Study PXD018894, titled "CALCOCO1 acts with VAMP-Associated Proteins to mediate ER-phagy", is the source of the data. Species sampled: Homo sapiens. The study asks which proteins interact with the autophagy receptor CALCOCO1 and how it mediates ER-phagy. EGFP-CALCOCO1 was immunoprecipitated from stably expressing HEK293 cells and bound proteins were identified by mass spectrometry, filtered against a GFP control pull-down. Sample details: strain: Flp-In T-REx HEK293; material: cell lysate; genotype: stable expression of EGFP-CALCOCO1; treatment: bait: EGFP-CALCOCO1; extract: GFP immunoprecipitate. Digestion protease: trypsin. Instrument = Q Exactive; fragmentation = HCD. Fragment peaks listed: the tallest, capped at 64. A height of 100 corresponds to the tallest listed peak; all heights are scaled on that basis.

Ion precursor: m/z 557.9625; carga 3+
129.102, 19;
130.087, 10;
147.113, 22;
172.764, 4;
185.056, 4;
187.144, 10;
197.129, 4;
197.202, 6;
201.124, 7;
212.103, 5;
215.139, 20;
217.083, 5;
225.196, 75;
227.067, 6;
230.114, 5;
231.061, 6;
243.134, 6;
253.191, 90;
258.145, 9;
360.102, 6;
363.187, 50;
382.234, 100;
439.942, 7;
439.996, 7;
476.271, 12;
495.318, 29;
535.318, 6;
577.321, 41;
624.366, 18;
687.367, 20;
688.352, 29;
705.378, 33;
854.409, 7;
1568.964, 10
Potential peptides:
* [Delta:H(2)C(2)]-ILELEDDIQTISEK	90%
Calculated monoisotopic mass: 1670.8614 Da
Intensity explained: 93%
Bonds covered: 10 of 13
Protein's organism: Homo sapiens
Measured neutral mass: 1670.866 Da
Peaks accounted for: y1 +K at 147.113 | y3 +SE at 363.187 | y4 +I at 476.271 | y5 +T at 577.321 | y6 +Q at 705.378 | b2 +[Delta:H(2)C(2)]-IL at 253.191 | b3 +E at 382.234 | b4 +L at 495.318 | b5 +E at 624.366 | b7 +DD at 854.409 | y1-H2O at 129.102 | y1-NH3 at 130.087 | y2-H2O at 258.145 | y6-H2O at 687.367 | y6-NH3 at 688.352 | a2 at 225.196 | TI-CO internal at 187.144 | TI-H2O internal at 197.129 | IS internal at 201.124 | QT-H2O internal at 212.103 | TI internal at 215.139 | SE internal at 217.083 | QT internal at 230.114 | DD internal at 231.061 | LE internal at 243.134 | EDD internal at 360.102